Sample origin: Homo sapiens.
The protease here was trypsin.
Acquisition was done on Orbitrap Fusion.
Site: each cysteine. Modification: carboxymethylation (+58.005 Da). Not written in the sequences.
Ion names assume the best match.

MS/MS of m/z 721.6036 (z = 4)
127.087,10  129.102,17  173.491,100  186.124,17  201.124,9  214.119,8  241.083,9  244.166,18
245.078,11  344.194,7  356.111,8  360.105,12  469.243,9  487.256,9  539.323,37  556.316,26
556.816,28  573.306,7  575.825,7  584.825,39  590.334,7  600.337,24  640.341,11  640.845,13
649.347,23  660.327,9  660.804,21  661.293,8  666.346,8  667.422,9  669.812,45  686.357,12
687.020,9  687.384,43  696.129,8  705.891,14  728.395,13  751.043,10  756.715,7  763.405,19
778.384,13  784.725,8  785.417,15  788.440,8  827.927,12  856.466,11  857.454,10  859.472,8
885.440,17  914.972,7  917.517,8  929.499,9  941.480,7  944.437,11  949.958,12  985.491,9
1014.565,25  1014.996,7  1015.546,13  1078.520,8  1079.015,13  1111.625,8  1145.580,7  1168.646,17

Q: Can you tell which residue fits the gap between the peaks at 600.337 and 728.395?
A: Between the peaks lies a gap of 128.058, matching glutamine (Q), for which the residue mass is 128.059.

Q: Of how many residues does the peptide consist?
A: 26 residues.

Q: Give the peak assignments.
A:
244.17: y2 +PK
539.32: y5 +PPT
667.42: y6 +K
917.52: y8 +SY
1014.57: y9 +P
1111.63: y10 +P
556.32: y10++
1168.65: y11 +G
584.83: y11++
649.35: y12++ +E
705.89: y13++ +L
763.41: y14++ +D
827.93: y15++ +E
885.44: y16++ +D
949.96: y17++ +E
1078.52: y20++ +GAE
487.26: b4
600.34: b5 +L
728.40: b6 +Q
785.42: b7 +G
856.47: b8 +A
985.49: b9 +E
129.10: y1-H2O
575.83: y11-H2O++
640.34: y12-H2O++
469.24: b4-H2O
245.08: internal-ED
360.11: internal-DED
573.31: internal-PPSYK
556.82: y10++ isotope
640.85: y12-H2O++ isotope
1079.02: y20++ isotope

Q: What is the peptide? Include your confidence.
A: KEQTLQGAEEDEDLEGPPSYKPPTPK (very strong, 99%)

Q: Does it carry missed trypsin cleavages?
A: Missed sites: 1, after K1.

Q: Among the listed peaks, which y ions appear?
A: y2, y5, y6, y8, y9, y10, y11, y12, y13, y14, y15, y16, y17 and y20.